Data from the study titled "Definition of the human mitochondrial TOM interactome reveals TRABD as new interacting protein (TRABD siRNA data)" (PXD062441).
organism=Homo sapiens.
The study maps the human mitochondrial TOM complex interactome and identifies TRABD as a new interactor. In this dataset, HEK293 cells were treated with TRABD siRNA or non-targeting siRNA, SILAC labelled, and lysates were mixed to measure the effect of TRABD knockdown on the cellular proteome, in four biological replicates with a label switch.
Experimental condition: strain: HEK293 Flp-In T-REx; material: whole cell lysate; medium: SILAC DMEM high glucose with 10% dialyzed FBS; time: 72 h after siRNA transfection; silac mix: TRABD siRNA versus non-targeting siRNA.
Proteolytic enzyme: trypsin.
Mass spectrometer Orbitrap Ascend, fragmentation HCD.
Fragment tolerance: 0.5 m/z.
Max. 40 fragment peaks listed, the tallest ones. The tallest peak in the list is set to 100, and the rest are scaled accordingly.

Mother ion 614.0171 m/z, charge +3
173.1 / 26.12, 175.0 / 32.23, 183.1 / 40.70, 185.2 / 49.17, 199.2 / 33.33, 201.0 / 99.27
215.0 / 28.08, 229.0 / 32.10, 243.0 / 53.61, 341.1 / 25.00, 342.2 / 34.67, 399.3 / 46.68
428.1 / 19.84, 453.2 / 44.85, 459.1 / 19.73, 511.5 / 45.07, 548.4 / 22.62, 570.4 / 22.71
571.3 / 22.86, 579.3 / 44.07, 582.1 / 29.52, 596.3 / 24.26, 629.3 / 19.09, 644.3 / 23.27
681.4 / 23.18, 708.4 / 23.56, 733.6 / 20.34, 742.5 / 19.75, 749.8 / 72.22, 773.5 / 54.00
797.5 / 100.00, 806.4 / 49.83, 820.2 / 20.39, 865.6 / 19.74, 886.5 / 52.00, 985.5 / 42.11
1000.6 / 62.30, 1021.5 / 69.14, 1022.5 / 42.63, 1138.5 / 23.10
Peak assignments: a(2) = 201.0, y(13)++ = 749.8, y(9) = 1021.5, y(14)++ = 806.4, y(9)++ = 511.5, y(4) = 453.2, y(10)++ = 579.3, y(9) M+1 = 1022.5, b(3) = 342.2, b(2) = 229.0, y(5) = 582.1, y(6)++ = 341.1, y(6) = 681.4, b(10)-H2O++ or y(15)+++ = 571.3, b(5) or y(10)-H2O++ = 570.4, b(8)++ = 459.1
Proposed peptide: EVIDLLK[Label:13C(6)15N(2)]PDQVEGIQK[Label:13C(6)15N(2)]
Match confidence: confident
Intensity explained: 44%
Cleavages seen: 8 of 15
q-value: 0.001
From protein: Kinectin (KTN1, Q86UP2)
Residues: 250-265
Organism: Homo sapiens
Precursor neutral mass: 1839.029 Da